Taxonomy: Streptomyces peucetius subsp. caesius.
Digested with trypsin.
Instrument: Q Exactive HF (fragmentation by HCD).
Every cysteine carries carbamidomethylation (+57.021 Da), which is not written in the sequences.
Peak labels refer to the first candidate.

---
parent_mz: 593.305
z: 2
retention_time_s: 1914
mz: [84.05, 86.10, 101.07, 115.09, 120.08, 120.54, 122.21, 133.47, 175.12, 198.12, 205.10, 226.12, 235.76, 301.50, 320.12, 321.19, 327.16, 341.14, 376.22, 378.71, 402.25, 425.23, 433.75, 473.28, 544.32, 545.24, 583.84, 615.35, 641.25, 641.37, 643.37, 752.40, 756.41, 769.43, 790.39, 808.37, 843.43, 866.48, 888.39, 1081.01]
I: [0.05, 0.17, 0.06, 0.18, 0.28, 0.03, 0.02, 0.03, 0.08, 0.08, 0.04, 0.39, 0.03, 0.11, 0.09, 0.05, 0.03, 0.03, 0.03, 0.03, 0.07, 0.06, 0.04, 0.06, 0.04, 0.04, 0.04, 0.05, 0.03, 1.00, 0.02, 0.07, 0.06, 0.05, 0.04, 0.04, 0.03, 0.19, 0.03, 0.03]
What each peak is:
Imm-Q-NH3: 84.05
Imm-L/I: 86.10
Imm-Q: 101.07
Imm-F: 120.08
y1: 175.12
internal-PQ-CO: 198.12
b2: 205.10
internal-PQ: 226.12
b3: 320.12
y7^2: 321.19
y4: 402.25
y9-NH3^2: 425.23
y9^2: 433.75
y5: 473.28
y6: 544.32
b5: 545.24
y7: 641.37
y8-NH3: 752.40
y8: 769.43
y9: 866.48
Likeliest peptide: FGDPQPAAGLGR, 99%
Formula: C52H80N16O16
Theoretical neutral mass: 1184.5938 Da
Intensity explained: 76%
Bonds covered: 8 of 11
Precursor neutral mass: 1184.595 Da
Order not fixed by the main ion series: F1-G2, G9-G11